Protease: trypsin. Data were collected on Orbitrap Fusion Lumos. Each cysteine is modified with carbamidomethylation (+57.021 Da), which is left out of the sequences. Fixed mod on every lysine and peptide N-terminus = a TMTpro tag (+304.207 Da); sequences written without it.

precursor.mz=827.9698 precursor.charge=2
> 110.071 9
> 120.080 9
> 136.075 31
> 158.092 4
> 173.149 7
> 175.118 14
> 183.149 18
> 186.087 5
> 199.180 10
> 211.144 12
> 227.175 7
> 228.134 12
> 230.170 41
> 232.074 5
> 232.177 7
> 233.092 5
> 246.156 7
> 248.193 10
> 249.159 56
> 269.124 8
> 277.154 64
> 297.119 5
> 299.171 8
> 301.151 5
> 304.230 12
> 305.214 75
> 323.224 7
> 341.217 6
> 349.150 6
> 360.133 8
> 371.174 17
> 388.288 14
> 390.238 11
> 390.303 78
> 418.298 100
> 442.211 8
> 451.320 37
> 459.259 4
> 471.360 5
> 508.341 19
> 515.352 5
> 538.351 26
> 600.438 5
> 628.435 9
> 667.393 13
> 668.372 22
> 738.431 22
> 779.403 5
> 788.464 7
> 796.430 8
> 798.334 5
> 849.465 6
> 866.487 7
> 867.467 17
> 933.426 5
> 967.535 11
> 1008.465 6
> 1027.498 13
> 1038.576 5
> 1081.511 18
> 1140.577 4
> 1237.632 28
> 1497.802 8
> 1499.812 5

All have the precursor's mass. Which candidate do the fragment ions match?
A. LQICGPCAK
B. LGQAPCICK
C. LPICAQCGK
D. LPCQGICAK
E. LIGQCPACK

LPICAQCGK, labeled C. Compare the matched b and y ions: 3 for A, 3 for B, 12 for C, 5 for D and 3 for E.

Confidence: firm, 99%
Fragment annotation: 305.214 = cleaved tag | 360.133 = internal-CAQ | 371.174 = internal-PIC | 390.303 = a1 | 418.298 = b1 | 442.211 = internal-PICA | 451.320 = y1 | 508.341 = y2 | 515.352 = b2 | 600.438 = a3 | 628.435 = b3 | 668.372 = y3 | 779.403 = y4-NH3 | 788.464 = b4 | 796.430 = y4 | 867.467 = y5 | 1027.498 = y6 | 1140.577 = y7 | 1237.632 = y8